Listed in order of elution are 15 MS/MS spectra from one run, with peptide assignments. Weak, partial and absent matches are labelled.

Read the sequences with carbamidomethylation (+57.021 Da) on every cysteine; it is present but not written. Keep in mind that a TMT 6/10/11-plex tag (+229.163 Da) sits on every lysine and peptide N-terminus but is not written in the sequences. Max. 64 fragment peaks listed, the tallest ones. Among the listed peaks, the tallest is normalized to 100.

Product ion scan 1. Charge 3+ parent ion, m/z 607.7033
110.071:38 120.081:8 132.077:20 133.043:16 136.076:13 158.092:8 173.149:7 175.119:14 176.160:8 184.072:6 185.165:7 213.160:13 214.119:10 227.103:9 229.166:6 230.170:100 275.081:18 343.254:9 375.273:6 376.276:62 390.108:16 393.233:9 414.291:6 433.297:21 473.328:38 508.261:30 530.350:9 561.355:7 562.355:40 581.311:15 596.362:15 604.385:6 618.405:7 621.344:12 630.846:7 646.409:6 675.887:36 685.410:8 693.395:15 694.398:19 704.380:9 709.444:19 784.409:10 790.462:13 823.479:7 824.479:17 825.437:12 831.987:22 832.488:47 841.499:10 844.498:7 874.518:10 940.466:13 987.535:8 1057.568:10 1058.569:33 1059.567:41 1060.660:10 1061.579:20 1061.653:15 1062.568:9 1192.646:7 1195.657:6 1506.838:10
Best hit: SSEEIEKLAK
Confidence in the match: weak
Assigned peaks:
- 230.170: whole tag
- 376.276: y1
- 709.444: y8++

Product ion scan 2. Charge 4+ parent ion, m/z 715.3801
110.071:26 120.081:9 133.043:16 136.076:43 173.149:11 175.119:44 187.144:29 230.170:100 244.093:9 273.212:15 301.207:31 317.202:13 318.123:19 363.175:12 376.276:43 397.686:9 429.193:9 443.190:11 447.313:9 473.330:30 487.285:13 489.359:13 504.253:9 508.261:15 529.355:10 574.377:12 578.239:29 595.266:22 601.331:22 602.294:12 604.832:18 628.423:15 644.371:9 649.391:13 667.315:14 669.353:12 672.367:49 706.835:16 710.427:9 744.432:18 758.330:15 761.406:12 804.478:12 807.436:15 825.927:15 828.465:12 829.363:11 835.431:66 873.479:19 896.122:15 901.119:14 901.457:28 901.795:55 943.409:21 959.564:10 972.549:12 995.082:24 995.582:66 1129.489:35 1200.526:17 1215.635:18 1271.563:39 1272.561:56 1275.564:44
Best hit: YDVEKDEPVRDANGYCIK
Confidence in the match: strong
Molecular formula: C117[13C]12H203N28[15N]3O39S
Share of listed intensity explained: 21%
Residues the ladder does not order: Y1-D2, V3-D6, P8-Y15
Assigned peaks:
- 133.043: imm(C(cam))
- 136.076: imm(Y)
- 230.170: whole tag
- 376.276: y1
- 489.359: y2
- 508.261: b2
- 604.832: b6++
- 649.391: y3
- 669.353: b7++
- 761.406: y11++
- 825.927: y12++

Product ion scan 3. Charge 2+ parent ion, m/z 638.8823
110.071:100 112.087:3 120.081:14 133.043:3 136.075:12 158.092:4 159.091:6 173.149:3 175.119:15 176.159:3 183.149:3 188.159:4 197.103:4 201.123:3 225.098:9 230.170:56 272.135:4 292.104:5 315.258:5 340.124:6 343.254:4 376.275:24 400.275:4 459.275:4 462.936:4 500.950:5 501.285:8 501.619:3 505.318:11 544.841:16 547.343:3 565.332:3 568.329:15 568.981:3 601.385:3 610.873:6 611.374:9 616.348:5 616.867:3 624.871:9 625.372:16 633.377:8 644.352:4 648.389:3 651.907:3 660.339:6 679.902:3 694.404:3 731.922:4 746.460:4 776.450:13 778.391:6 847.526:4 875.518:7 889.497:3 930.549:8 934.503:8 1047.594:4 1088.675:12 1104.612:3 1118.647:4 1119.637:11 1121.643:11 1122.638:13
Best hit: LGFTAGVINR
Confidence in the match: strong
Molecular formula: C55[13C]4H98N15[15N]O15
Share of listed intensity explained: 26%
Residues the ladder does not order: A5-G6, I8-N9
Assigned peaks:
- 112.087: imm(R-NH3)
- 120.081: imm(F)
- 158.092: y1-NH3
- 175.119: y1
- 230.170: whole tag
- 272.135: y2-NH3
- 315.258: a1
- 343.254: b1
- 400.275: b2
- 547.343: b3
- 648.389: b4
- 776.450: b6
- 847.526: a7
- 875.518: b7
- 934.503: y9

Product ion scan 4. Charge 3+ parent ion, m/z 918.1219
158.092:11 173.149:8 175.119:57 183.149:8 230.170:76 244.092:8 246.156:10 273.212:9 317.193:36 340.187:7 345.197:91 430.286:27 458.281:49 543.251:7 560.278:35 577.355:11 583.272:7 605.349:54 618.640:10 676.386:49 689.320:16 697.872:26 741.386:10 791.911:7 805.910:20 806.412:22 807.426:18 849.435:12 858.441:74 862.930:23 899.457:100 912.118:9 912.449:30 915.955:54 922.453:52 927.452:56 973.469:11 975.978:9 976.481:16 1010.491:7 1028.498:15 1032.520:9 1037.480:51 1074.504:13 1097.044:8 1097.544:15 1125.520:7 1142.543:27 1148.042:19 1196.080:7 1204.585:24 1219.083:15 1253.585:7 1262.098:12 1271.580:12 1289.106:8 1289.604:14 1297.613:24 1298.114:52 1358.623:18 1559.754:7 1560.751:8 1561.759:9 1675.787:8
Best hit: DIFAMDDKSENEPIENEAAR
Confidence in the match: very strong
Molecular formula: C111[13C]8H188N28[15N]2O42S
Share of listed intensity explained: 87%
Residues the ladder does not order: N16-E17
Assigned peaks:
- 158.092: y1-NH3
- 175.119: y1
- 230.170: whole tag
- 244.092: int. EN
- 246.156: y2
- 317.193: y3
- 340.187: int. EPI
- 345.197: b1
- 430.286: a2
- 458.281: b2
- 543.251: y5-NH3
- 560.278: y5
- 577.355: a3
- 583.272: int. PIENE
- 605.349: b3
- 676.386: b4
- 689.320: y6
- 697.872: b8++
- 741.386: b9++
- 805.910: b10++
- 806.412: b10++ 13C
- 807.426: b5
- 849.435: y13-H2O++
- 858.441: y13++
- 862.930: b11++
- 899.457: y8
- 912.118: p-H2O+++
- 912.449: p-NH3+++
- 915.955: y14++
- 922.453: b6
- 927.452: b12++
- 973.469: y15++
- 975.978: b13++
- 976.481: b13++ 13C
- 1010.491: y9-H2O
- 1028.498: y9
- 1032.520: b14++
- 1037.480: b7
- 1074.504: y17++
- 1097.044: b15++
- 1097.544: b15++ 13C
- 1125.520: y10-NH3
- 1142.543: y10
- 1148.042: y18++
- 1196.080: y19-NH3++
- 1204.585: y19++
- 1253.585: y11-H2O
- 1271.580: y11
- 1358.623: y12

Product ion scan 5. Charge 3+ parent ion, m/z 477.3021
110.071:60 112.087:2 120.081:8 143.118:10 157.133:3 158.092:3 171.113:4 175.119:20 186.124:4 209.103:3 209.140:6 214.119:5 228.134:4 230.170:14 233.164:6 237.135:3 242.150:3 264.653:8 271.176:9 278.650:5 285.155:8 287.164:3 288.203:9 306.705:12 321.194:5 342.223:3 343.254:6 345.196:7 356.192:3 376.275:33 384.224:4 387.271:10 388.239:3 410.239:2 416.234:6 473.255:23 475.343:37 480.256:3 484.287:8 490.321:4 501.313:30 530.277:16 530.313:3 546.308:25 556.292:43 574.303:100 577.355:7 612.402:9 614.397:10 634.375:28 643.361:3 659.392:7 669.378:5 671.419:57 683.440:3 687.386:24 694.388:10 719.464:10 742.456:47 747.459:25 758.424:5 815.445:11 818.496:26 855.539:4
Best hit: LFSGLAHVK
Confidence in the match: very strong
Molecular formula: C62[13C]8H114N14[15N]2O15
Share of listed intensity explained: 33%
Residues the ladder does not order: none
Assigned peaks:
- 110.071: imm(H)
- 120.081: imm(F)
- 230.170: whole tag
- 242.150: int. GLA
- 306.705: y3++
- 342.223: y4++
- 343.254: b1
- 376.275: y1
- 475.343: y2
- 490.321: b2
- 577.355: b3
- 612.402: y3
- 634.375: b4
- 683.440: y4
- 719.464: a5
- 747.459: b5
- 818.496: b6

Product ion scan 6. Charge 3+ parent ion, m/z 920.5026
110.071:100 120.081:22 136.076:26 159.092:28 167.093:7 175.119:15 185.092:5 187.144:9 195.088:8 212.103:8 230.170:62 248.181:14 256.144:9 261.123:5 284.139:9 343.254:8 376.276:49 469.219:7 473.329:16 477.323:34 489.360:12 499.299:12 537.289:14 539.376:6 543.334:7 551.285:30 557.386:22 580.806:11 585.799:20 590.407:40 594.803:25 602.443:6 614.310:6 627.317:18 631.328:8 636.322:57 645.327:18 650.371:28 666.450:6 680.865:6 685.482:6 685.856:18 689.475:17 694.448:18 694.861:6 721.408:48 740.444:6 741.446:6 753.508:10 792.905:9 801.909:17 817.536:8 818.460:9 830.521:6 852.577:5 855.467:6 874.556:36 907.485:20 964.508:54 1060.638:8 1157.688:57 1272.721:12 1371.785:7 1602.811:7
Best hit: ASYVAWGHSTVVDPWGQVLTK
Confidence in the match: very strong
Molecular formula: C123[13C]8H197N29[15N]2O34
Share of listed intensity explained: 74%
Residues the ladder does not order: A1-V4
Assigned peaks:
- 110.071: imm(H)
- 136.076: imm(Y)
- 159.092: imm(W)
- 167.093: int. GH-CO
- 195.088: int. GH
- 230.170: whole tag
- 256.144: int. PW-CO
- 284.139: int. PW
- 376.276: y1
- 469.219: int. PWGQ
- 477.323: y2
- 551.285: b8++
- 585.799: b9-H2O++
- 590.407: y3
- 594.803: b9++
- 636.322: b10-H2O++
- 645.327: b10++
- 650.371: b4
- 685.856: b11-H2O++
- 689.475: y4
- 694.861: b11++
- 721.408: b5
- 792.905: b13-H2O++
- 801.909: b13++
- 817.536: y5
- 874.556: y6
- 907.485: b6
- 964.508: b7
- 1060.638: y7
- 1157.688: y8
- 1272.721: y9
- 1371.785: y10
- 1602.811: b13

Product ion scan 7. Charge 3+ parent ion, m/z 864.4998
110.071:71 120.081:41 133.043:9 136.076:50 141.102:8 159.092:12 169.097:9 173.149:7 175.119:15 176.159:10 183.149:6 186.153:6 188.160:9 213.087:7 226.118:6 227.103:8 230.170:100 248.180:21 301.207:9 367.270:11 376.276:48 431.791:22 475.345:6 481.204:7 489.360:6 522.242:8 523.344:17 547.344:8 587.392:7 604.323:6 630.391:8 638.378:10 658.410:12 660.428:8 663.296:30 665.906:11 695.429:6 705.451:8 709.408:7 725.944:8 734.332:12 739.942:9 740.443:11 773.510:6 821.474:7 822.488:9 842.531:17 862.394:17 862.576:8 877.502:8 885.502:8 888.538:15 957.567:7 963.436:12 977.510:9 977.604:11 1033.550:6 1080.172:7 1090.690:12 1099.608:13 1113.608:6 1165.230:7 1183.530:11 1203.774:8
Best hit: FGIKPSINYYQLADFK
Confidence in the match: very strong
Molecular formula: C116[13C]12H194N23[15N]3O30
Share of listed intensity explained: 39%
Residues the ladder does not order: F1-I3, K4-N8, A13-D14
Assigned peaks:
- 120.081: imm(F)
- 136.076: imm(Y)
- 230.170: whole tag
- 376.276: y1
- 523.344: y2
- 547.344: b3
- 658.410: b8++
- 709.408: y4
- 739.942: b9++
- 740.443: b9++ 13C
- 821.474: b10++
- 822.488: y5
- 885.502: b11++
- 1099.608: b15-H2O++
- 1113.608: y7

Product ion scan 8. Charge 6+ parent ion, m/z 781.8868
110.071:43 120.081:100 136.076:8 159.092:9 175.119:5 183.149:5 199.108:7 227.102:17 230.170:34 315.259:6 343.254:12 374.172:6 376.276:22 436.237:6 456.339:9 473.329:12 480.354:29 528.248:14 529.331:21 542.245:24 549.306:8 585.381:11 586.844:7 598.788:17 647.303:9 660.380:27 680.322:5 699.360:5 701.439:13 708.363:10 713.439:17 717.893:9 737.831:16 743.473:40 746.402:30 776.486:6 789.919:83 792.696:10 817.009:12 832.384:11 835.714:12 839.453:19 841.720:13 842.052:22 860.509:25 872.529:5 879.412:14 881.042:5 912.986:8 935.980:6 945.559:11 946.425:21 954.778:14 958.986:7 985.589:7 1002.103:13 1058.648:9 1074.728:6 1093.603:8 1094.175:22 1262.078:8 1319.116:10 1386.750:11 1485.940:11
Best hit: ACADGGANHLYDLTEGERESFLPEFVSGDFDSIRPEVK
Confidence in the match: very strong
Molecular formula: C200[13C]8H315N51[15N]2O68S
Share of listed intensity explained: 62%
Residues the ladder does not order: A1-D4, G5-A7, L13-S20, P23-E24, S32-R34, P35-V37
Assigned peaks:
- 110.071: imm(H)
- 120.081: imm(F)
- 136.076: imm(Y)
- 199.108: int. PE-CO
- 227.102: int. PE
- 230.170: whole tag
- 374.172: int. PEF
- 376.276: y1
- 529.331: y7++
- 542.245: b9++
- 586.844: y8++
- 598.788: b10++
- 647.303: b4
- 660.380: y9++
- 680.322: b11++
- 701.439: y4
- 717.893: y10++
- 737.831: b12++
- 746.402: y11++
- 789.919: y12++
- 792.696: b20+++
- 832.384: b7
- 839.453: y13++
- 841.720: b21+++
- 842.052: b21+++ 13C
- 879.412: b22+++
- 912.986: y14++
- 946.425: b8
- 954.778: b24+++
- 1262.078: b21++
Looks chimeric with: ILEQFPGGSIDLLKK [z=3] - b2 456.339, b3 585.381, b4 713.439, b5 860.509, y5 1074.728, b11 1386.750, y10 1485.940

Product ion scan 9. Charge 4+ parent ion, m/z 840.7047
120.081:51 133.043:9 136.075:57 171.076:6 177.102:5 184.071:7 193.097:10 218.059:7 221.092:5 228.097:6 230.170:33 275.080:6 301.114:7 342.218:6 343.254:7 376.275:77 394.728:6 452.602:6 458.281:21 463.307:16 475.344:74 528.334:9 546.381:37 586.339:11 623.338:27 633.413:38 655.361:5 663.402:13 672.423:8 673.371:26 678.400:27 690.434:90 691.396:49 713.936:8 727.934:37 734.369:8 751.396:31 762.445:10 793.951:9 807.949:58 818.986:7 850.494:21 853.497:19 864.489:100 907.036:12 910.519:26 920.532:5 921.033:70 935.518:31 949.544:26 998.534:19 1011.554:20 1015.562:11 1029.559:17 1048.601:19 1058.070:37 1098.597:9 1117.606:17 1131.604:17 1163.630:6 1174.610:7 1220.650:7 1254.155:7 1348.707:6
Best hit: IDGASPLDKVCLIGCGFSTGYGSAVK
Confidence in the match: very strong
Molecular formula: C140[13C]12H246N33[15N]3O44S2
Share of listed intensity explained: 74%
Residues the ladder does not order: G3-A4, P6-D8, S18-T19
Assigned peaks:
- 120.081: imm(F)
- 133.043: imm(C(cam))
- 136.075: imm(Y)
- 193.097: int. GY-CO
- 218.059: int. GC
- 221.092: int. GY
- 230.170: whole tag
- 275.080: int. GCG
- 343.254: b1
- 376.275: y1
- 458.281: b2
- 475.344: y2
- 546.381: y3
- 586.339: b4
- 623.338: y10++
- 633.413: y4
- 655.361: b5-H2O
- 672.423: y5-H2O
- 673.371: b5
- 678.400: b9++
- 690.434: y5
- 727.934: b10++
- 807.949: b11++
- 853.497: y6
- 864.489: b12++
- 910.519: y7
- 921.033: b13++
- 949.544: b14++
- 998.534: b8
- 1029.559: b15++
- 1058.070: b16++
- 1098.597: y9
- 1131.604: b17++
- 1254.155: b20++

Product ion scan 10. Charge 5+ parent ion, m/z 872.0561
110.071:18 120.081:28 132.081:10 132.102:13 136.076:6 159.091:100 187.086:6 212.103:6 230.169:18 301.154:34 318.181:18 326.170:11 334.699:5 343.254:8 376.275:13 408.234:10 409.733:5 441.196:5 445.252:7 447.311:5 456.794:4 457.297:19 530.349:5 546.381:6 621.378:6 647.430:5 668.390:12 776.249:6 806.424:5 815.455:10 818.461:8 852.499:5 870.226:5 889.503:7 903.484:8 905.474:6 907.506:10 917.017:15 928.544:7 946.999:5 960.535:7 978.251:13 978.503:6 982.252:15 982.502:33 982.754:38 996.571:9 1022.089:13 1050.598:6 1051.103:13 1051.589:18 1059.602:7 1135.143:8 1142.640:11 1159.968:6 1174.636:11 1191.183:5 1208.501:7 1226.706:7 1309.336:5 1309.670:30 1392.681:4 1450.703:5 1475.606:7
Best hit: LNPNFLVDFGKEPLGPALAHELRYPGGDCSSDIWI
Confidence in the match: strong
Molecular formula: C194[13C]8H305N47[15N]2O56S
Share of listed intensity explained: 46%
Residues the ladder does not order: P3-N4, V7-D8, F9-K11, P13-L14, P16-L18, H20-R23, Y24-D32
Assigned peaks:
- 110.071: imm(H)
- 120.081: imm(F)
- 132.102: y1
- 136.076: imm(Y)
- 159.091: imm(W)
- 212.103: int. NP
- 230.169: whole tag
- 318.181: y2
- 343.254: b1
- 457.297: b2
- 668.390: b4
- 815.455: b5
- 852.499: b11++
- 917.017: b12++
- 928.544: b6
- 996.571: b23+++
- 1022.089: b14++
- 1050.598: b15++
- 1051.103: b15++ 13C
- 1142.640: b8
- 1191.183: b18++
- 1226.706: b19++
- 1309.336: b32+++

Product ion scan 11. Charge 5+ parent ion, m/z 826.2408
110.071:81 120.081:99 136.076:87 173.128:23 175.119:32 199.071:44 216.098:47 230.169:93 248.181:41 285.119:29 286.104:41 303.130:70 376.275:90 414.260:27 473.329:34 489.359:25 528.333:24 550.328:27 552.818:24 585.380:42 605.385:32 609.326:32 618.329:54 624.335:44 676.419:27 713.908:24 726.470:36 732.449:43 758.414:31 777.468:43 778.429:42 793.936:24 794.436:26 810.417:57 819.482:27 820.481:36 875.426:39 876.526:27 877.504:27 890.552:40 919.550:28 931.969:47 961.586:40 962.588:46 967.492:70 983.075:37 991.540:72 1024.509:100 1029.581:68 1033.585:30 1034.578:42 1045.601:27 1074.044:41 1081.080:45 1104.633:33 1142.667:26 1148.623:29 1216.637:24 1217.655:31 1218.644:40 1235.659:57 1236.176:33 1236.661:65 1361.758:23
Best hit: GQISYVNLYSGASSPTILLSNIGVTDGIAFDWINRR
Confidence in the match: strong
Molecular formula: C183[13C]4H293N48[15N]O56
Share of listed intensity explained: 31%
Residues the ladder does not order: G1-I3, S4-Y5, Y9-S14, P15-T16, S20-I22, G23-D26, G27-R35
Assigned peaks:
- 120.081: imm(F)
- 136.076: imm(Y)
- 175.119: y1
- 216.098: int. SGA
- 230.169: whole tag
- 303.130: int. SGAS
- 528.333: b3
- 624.335: y10++
- 758.414: y20+++
- 778.429: b5
- 810.417: y14++
- 877.504: b6
- 967.492: y17++
- 991.540: b7
- 1104.633: b8
- 1236.176: y22++

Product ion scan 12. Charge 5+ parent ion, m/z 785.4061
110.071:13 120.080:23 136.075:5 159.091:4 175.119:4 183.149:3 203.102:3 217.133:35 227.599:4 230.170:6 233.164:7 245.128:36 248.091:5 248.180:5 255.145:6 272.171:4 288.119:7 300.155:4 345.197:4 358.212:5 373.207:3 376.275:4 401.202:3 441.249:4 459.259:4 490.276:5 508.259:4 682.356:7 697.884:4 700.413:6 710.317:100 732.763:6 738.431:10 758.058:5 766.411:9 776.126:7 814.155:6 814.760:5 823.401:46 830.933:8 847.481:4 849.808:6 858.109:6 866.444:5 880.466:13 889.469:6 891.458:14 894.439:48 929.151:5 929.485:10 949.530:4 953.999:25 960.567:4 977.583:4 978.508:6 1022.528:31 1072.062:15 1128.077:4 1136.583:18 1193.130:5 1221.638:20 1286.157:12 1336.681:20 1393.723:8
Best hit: DYSDLAPFITEGLEVHFVEHYRDIFPIAFPR
Confidence in the match: very strong
Molecular formula: C183[13C]4H269N42[15N]O50
Share of listed intensity explained: 84%
Residues the ladder does not order: S3-D4, P7-F8, Y21-D23, P26-I27, A28-F29
Assigned peaks:
- 110.071: imm(H)
- 120.080: imm(F)
- 136.075: imm(Y)
- 175.119: y1
- 217.133: int. PF-CO
- 230.170: whole tag
- 245.128: int. PF
- 255.145: y2-NH3
- 272.171: y2
- 288.119: int. TEG
- 300.155: int. DLA
- 345.197: b1
- 358.212: int. PFI
- 401.202: int. ITEG
- 459.259: int. PFIT
- 490.276: y4
- 508.259: b2
- 697.884: y11++
- 700.413: y6
- 710.317: b4
- 758.058: y18+++
- 766.411: y12++
- 814.760: y20+++
- 823.401: b5
- 830.933: y13++
- 847.481: y7
- 866.444: a6
- 880.466: y14++
- 891.458: y22+++
- 894.439: b6
- 929.151: y23+++
- 929.485: y23+++ 13C
- 953.999: y15++
- 960.567: y8
- 1022.528: y16++
- 1072.062: y17++
- 1128.077: y18-NH3++
- 1136.583: y18++
- 1193.130: y19++
- 1221.638: y20++
- 1286.157: y21++
- 1336.681: y22++

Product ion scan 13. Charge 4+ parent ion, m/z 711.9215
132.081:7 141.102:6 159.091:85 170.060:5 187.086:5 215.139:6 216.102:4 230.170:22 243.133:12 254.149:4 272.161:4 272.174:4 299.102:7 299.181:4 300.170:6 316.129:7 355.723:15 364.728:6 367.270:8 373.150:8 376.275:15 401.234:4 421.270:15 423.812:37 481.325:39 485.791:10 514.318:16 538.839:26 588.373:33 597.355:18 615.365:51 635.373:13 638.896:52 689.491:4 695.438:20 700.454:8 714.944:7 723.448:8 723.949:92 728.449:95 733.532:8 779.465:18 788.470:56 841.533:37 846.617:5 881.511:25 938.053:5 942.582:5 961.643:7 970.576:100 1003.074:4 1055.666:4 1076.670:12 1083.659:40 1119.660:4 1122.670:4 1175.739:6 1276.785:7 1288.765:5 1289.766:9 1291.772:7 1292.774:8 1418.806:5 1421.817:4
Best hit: NGLTLIELWEGLTVDDIKK
Confidence in the match: very strong
Molecular formula: C122[13C]12H221N26[15N]3O37
Share of listed intensity explained: 87%
Residues the ladder does not order: N1-G2
Assigned peaks:
- 159.091: imm(W)
- 215.139: int. LT
- 230.170: whole tag
- 243.133: int. IE
- 254.149: int. GLT-H2O
- 272.161: int. GLT
- 272.174: int. LW-CO
- 300.170: int. LW
- 316.129: int. WE
- 367.270: y2++
- 373.150: int. WEG
- 376.275: y1
- 401.234: b2
- 423.812: y3++
- 481.325: y4++
- 514.318: b3
- 538.839: y5++
- 588.373: y6++
- 597.355: b4-H2O
- 615.365: b4
- 638.896: y7++
- 695.438: y8++
- 700.454: a5
- 714.944: y9-H2O++
- 723.949: y9++
- 728.449: b5
- 733.532: y2
- 779.465: y10-H2O++
- 788.470: y10++
- 841.533: b6
- 846.617: y3
- 881.511: y11++
- 938.053: y12++
- 942.582: a7
- 961.643: y4
- 970.576: b7
- 1055.666: a8
- 1076.670: y5
- 1083.659: b8
- 1175.739: y6
- 1276.785: y7

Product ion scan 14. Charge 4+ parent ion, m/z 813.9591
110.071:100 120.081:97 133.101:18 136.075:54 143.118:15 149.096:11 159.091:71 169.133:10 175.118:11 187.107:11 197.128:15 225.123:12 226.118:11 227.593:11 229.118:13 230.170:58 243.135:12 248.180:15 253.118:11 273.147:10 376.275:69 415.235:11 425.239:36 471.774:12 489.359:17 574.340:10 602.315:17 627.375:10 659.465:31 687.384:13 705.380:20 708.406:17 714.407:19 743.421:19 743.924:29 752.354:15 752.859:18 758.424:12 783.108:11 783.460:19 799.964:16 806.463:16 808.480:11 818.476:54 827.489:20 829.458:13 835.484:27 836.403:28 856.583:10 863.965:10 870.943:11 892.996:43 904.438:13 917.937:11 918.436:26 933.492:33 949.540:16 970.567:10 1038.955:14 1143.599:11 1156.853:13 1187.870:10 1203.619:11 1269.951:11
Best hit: GISSMLDVNGLFSLAHITQLVLSHNK
Confidence in the match: strong
Molecular formula: C140[13C]8H244N36[15N]2O41S
Share of listed intensity explained: 36%
Residues the ladder does not order: G1-S4, V8-G10, L11-V21, H24-N25
Assigned peaks:
- 110.071: imm(H)
- 120.081: imm(F)
- 230.170: whole tag
- 376.275: y1
- 574.340: b4
- 627.375: y3
- 705.380: b5
- 714.407: y4
- 818.476: b6
- 827.489: y5
- 933.492: b7
- 1203.619: b10

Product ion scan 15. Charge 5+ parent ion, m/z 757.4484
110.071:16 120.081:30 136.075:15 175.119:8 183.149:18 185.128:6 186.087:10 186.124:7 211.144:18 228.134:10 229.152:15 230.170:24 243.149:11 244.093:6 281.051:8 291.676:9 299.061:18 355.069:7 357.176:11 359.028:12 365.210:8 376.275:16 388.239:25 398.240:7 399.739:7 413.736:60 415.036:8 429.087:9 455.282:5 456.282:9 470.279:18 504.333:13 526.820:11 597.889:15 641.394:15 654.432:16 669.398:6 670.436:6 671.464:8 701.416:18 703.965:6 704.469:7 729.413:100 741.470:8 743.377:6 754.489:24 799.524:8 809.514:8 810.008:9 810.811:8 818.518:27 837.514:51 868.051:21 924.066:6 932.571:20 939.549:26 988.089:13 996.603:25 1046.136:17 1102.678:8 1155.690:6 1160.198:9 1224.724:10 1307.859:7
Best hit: ASPPFPLIANVQDLVQEVQTVLKPVHQK
Confidence in the match: very strong
Molecular formula: C166[13C]12H291N40[15N]3O46
Share of listed intensity explained: 69%
Residues the ladder does not order: A1-S2, P3-F5, P6-L7, I8-Q12, P24-V25
Assigned peaks:
- 110.071: imm(H)
- 120.081: imm(F)
- 183.149: int. PL-CO
- 185.128: int. IA
- 186.087: int. AN
- 211.144: int. PL
- 228.134: int. VQ
- 230.170: whole tag
- 244.093: int. QD
- 357.176: int. QDL
- 376.275: y1
- 388.239: b2
- 398.240: int. IANV
- 504.333: y2
- 597.889: y6++
- 641.394: y3
- 654.432: y7++
- 671.464: int. TVLK
- 701.416: a5
- 703.965: y8++
- 704.469: y8++ 13C
- 729.413: b5
- 754.489: y9++
- 809.514: y10-H2O++
- 810.008: y10-NH3++
- 818.518: y10++
- 837.514: y5
- 868.051: y11++
- 924.066: y12-NH3++
- 932.571: y12++
- 939.549: b7
- 988.089: y13-NH3++
- 996.603: y13++
- 1046.136: y14++
- 1102.678: y15++
- 1160.198: y16++
- 1307.859: y7

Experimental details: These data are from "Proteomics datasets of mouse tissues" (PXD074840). The biological material was derived from Mus musculus. Sample details: strain: C57BL/6N; sex: male and female mixed in TMT set. Digestion: trypsin. Spectra from Orbitrap Exploris 240, fragmentation method HCD.